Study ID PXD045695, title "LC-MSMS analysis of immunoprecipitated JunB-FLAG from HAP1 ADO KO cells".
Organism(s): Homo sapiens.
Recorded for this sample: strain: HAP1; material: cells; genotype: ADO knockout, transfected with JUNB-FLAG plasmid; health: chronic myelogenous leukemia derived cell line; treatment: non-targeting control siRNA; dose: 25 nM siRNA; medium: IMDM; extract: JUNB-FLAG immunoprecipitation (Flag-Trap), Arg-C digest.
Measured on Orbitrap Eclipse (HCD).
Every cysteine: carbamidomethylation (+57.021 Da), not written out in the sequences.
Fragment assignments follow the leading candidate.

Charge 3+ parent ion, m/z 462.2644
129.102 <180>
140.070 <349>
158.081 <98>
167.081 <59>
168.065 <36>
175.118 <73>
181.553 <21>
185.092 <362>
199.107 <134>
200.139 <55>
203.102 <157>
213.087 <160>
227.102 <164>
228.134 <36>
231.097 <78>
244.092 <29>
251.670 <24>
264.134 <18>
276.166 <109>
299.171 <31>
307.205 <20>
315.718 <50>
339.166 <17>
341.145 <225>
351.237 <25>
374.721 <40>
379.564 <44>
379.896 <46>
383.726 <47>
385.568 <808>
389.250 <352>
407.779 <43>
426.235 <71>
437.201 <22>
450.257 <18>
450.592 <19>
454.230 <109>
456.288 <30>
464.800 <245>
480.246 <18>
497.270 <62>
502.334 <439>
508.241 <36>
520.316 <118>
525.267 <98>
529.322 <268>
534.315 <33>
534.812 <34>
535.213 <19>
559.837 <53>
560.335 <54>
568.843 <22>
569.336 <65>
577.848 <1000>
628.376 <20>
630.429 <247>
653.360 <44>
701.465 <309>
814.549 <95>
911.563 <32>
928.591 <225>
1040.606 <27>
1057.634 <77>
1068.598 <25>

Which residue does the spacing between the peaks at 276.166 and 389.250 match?
The residue mass of leucine or isoleucine (L/I) is 113.084, which matches the gap of 113.084.

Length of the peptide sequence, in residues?
Its length is 12 residues.

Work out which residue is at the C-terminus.
R, that is, arginine.

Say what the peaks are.
175.118 y1 | 276.166 y2 | 389.250 y3 | 502.334 y4 | 251.670 y4++ | 630.429 y5 | 315.718 y5++ | 701.465 y6 | 351.237 y6++ | 814.549 y7 | 407.779 y7++ | 928.591 y8 | 464.800 y8++ | 1057.634 y9 | 529.322 y9++ | 577.848 y10++ | 385.568 y10+++ | 628.376 y11++ | 231.097 b2 | 307.205 y5-NH3++ | 911.563 y8-NH3 | 456.288 y8-NH3++ | 1040.606 y9-NH3 | 520.316 y9-H2O++ | 568.843 y10-H2O++ | 569.336 y10-NH3++ | 213.087 b2-H2O | 203.102 a2 | 199.107 int TP | 200.139 int AK | 227.102 int PE | 228.134 int NL | 244.092 int EN | 299.171 int NLA | 341.145 int PEN | 454.230 int PENL | 525.267 int PENLA | 653.360 int PENLAK

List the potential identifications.
- ETPENLAKLLTR [99%]